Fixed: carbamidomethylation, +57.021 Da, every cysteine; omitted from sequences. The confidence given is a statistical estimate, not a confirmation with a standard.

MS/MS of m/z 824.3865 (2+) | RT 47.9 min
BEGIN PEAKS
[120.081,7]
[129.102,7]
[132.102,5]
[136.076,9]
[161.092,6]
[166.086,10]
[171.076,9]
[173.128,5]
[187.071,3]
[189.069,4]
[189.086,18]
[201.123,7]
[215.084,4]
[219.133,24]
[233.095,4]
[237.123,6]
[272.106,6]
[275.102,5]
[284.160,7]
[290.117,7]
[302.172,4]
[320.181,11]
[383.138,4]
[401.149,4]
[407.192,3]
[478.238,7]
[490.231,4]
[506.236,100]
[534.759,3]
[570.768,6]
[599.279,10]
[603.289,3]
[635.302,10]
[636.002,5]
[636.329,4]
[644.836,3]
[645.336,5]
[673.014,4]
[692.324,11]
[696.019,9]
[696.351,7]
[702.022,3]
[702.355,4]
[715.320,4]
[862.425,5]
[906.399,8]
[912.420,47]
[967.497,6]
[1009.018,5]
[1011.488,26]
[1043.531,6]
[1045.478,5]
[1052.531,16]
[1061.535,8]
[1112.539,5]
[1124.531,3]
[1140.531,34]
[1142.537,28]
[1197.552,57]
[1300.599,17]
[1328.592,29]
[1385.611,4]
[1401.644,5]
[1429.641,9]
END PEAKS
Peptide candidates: {"[Acetyl]-SYGRPPPDVEGMTSL": "99%"}
Matched intensity: 76%
Bonds covered: 9 of 14
Source protein: Serine/arginine-rich splicing factor 2 (SRSF2, Q01130)
Protein positions: 2-16
Neutral mass: 1646.758 Da
Order taken from the database: S1-R4, P6-D8
Assignments: y1+ = 132.102; imm(Y) = 136.076; internal TS-CO = 161.092; internal TS-H2O = 171.076; internal EG = 187.071; internal GM = 189.069; internal TS = 189.086; y2-H2O+ = 201.123; internal MT-H2O = 215.084; y2+ = 219.133; internal MT = 233.095; internal GMT-H2O = 272.106; b2-H2O+ = 275.102; internal GMT = 290.117; y3-H2O+ = 302.172; y3+ = 320.181; internal PPPD = 407.192; a4+ = 478.238; y5-H2O+ = 490.231; b4+ = 506.236; b10++ = 570.768; b11++ = 599.279; b5+ = 603.289; internal PPPDVE = 635.302; b13++ = 715.320; b8+ = 912.420; b9+ = 1011.488; y10+ = 1045.478; a10+ = 1112.539; y11-H2O+ = 1124.531; b10+ = 1140.531; y11+ = 1142.537; b11+ = 1197.552; a12+ = 1300.599; b12+ = 1328.592; a13+ = 1401.644; b13+ = 1429.641

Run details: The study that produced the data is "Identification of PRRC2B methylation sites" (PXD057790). The sample is from Homo sapiens. Conditions of this sample: strain: HEK 293T; extract: chymotrypsin digest. Cleaved with chymotrypsin. Spectra were recorded on Q Exactive using HCD fragmentation.